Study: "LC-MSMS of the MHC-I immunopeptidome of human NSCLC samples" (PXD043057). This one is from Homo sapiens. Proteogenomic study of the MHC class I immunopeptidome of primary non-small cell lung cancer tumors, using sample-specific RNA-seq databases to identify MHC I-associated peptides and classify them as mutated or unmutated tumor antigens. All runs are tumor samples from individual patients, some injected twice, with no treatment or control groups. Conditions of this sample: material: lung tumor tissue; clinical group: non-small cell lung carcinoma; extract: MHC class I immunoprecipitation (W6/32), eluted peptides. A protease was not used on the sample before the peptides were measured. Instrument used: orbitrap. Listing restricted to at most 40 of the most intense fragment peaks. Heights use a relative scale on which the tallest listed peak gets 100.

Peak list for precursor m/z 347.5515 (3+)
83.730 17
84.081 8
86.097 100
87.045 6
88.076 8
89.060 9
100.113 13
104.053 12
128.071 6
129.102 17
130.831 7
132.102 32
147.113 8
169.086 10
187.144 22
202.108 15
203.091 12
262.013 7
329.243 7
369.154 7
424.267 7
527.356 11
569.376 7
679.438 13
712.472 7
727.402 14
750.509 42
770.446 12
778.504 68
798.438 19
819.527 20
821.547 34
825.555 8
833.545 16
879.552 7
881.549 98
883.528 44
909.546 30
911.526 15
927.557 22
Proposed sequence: LPRGRVVML
Probability correct: 98%
Molecular formula: C46H85N15O10S
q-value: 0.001
From protein: Lysophosphatidic acid receptor 2 (LPAR2, Q9HBW0)
Residues: 139-147
Organism: Homo sapiens
Neutral mass: 1039.633 Da
Residues the ladder does not order: P2-G4, R5-V6
Assignments: 132.102 y1; 927.557 y8; 424.267 b4; 679.438 b6; 778.504 b7; 909.546 b8; 750.509 a7; 881.549 a8; 86.097 imm L/I; 104.053 imm M